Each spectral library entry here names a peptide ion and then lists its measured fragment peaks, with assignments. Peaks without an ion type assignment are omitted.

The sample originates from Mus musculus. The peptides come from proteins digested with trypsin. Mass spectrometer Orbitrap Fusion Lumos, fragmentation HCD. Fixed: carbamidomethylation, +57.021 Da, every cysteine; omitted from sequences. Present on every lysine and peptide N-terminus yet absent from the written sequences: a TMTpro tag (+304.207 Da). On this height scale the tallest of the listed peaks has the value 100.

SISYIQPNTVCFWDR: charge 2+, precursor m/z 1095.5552
112.087 = 11 = Imm-R-NH3
175.119 = 86 = y1
364.251 = 28 = a1
392.247 = 100 = b1
505.332 = 60 = b2
574.351 = 21 = b3-H2O
592.363 = 57 = b3
737.413 = 25 = b4-H2O
755.427 = 43 = b4
868.512 = 40 = b5
996.569 = 50 = b6
1194.537 = 58 = y9
Reliability: very strong, 99%